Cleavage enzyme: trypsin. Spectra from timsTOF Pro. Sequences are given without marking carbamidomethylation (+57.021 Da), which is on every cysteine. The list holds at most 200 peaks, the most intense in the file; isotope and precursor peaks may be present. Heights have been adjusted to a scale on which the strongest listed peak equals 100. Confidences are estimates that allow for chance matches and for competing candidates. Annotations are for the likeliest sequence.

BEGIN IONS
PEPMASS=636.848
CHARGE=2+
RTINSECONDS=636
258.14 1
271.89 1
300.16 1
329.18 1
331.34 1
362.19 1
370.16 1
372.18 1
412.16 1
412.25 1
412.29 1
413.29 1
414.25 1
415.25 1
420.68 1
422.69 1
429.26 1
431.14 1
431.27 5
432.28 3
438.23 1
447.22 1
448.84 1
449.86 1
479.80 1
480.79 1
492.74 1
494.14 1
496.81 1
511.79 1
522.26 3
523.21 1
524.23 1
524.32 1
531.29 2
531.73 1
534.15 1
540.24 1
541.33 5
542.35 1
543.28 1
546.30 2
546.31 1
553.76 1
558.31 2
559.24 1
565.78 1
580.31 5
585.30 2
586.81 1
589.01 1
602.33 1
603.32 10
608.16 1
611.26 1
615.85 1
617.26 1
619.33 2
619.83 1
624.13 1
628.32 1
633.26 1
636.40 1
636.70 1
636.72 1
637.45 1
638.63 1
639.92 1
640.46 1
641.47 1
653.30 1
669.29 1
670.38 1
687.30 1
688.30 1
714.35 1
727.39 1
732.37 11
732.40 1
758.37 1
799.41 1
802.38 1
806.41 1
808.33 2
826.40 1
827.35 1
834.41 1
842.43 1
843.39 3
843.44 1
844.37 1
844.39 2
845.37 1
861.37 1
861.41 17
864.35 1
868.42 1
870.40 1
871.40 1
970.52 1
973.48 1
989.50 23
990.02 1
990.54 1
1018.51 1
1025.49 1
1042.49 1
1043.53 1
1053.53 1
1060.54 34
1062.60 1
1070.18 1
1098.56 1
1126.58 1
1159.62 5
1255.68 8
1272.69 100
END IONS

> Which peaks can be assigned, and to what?
- 329.18: internal AKE
- 412.29: b4+
- 414.25: y3-NH3+
- 431.27: y3+
- 522.26: y9-NH3++
- 524.32: b5-NH3+
- 541.33: b5+
- 546.30: y4+
- 580.31: y10++
- 603.32: y5+
- 670.38: b6+
- 714.35: y6-H2O+
- 727.39: b7+
- 732.37: y6+
- 842.43: b8+
- 843.39: y7-H2O+
- 844.37: y7-NH3+
- 844.39: y7-H2O+ isotope
- 845.37: y7-NH3+ isotope
- 861.41: y7+
- 970.52: b9+
- 989.50: y8+
- 1043.53: y9-NH3+
- 1060.54: y9+
- 1159.62: y10+
- 1272.69: p+

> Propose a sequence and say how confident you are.
LVAKEEGDKQR
Assignment confidence: 0.99

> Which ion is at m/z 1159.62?
You are looking at y10+ at m/z 1159.62, which corresponds to the last 10 residues (VAKEEGDKQR), charge 1+.